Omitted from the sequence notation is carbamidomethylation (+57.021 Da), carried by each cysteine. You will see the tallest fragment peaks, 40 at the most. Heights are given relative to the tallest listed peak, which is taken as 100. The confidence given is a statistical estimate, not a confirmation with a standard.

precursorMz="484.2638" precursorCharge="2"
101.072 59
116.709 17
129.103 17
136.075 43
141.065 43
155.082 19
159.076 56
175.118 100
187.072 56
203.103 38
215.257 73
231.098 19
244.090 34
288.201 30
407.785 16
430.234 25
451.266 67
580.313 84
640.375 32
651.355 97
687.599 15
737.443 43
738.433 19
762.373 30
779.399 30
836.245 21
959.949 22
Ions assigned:
ion	m/z
y1	175.118
y4	430.234
y6	640.375
y7	737.443
b2	231.098
a2	203.103
Proposed peptides:
#1 TEPPLPGTR: 0.98
Monoisotopic mass: 966.5134 Da | Precursor error: -0.4 ppm | Intensity explained: 23% | Bond coverage: 4 of 8 | From protein: Ribonuclease E (rne, P71905) | Protein positions: 341-349 | Protein's organism: Mycobacterium tuberculosis | Stretches of unproven order: T1-E2, P4-L5, P6-T8

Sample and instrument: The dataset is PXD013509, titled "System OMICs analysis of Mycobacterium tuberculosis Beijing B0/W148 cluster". The sample was prepared from Mycobacterium tuberculosis. Sample details: material: cells; medium: Middlebrook 7H9 with OADC; extract: whole-cell lysate, in-gel trypsin digest. Peptides were produced with trypsin as the protease. MS instrument: Q Exactive.